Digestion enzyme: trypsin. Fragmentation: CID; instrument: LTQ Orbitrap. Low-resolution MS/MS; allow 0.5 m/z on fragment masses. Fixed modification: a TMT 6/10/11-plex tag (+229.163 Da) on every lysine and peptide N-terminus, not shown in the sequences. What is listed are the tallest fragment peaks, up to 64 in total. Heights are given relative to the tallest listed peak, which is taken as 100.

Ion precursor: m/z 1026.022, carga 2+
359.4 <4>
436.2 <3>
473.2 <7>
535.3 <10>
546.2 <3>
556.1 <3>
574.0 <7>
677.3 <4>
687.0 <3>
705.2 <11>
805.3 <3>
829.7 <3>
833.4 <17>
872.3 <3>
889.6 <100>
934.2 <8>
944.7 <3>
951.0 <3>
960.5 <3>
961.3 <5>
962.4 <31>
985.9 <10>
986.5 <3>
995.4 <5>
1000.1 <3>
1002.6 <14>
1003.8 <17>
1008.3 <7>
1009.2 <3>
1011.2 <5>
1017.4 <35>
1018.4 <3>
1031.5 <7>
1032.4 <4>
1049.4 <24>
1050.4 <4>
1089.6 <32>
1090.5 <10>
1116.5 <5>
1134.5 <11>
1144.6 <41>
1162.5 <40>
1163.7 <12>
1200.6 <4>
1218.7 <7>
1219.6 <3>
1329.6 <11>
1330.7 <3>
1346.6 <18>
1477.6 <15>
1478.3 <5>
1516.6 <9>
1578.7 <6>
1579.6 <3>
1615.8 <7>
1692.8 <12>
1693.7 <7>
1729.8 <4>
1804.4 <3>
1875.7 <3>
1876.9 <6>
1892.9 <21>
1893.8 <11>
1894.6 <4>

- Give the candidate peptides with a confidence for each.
  1. ENTMQESLPSGIVNFR [firm]

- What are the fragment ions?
  436.2: y3, 473.2: b2, 535.3: y4, 546.2: a3, 677.3: a4, 705.2: b4 or y6, 805.3: a5, 833.4: b5, 889.6: y8, 962.4: b6, 1002.6: y9, 1017.4: parent-H2O²⁺, 1031.5: b7-H2O, 1049.4: b7, 1050.4: b7+i, 1089.6: y10, 1090.5: y10+i, 1134.5: a8, 1144.6: b8-H2O, 1162.5: b8, 1163.7: b8+i, 1200.6: y11-H2O, 1218.7: y11, 1219.6: y11+i, 1329.6: b10-NH3 or y12-NH3, 1346.6: b10 or y12, 1477.6: y13, 1516.6: b12, 1578.7: y14, 1579.6: y14+i, 1615.8: b13, 1692.8: y15, 1693.7: y15+i, 1729.8: b14, 1876.9: b15